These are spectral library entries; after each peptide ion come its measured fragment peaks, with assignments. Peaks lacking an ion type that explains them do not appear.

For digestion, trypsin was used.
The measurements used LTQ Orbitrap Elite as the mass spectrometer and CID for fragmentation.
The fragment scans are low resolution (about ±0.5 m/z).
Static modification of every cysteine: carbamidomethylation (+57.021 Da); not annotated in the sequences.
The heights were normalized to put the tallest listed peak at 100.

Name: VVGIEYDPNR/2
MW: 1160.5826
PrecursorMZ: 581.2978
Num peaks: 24
171.09 12 a2+
199.11 14 b2+
256.17 13 b3+
341.22 26 a4+
369.26 18 b4+
386.25 34 y3+
387.35 7 y3+ M+1
470.33 10 a5+
482.29 13 y8++
498.31 19 b5+
499.39 6 b5+ M+1
501.25 24 y4+
502.20 7 y4+ M+1
531.87 25 y9++
661.39 9 b6+
664.32 62 y5+
665.31 22 y5+ M+1
776.40 21 b7+
777.46 6 b7+ M+1
793.35 100 y6+
794.37 37 y6+ M+1
906.37 7 y7+
963.45 87 y8+
964.46 34 y8+ M+1
How sure: secure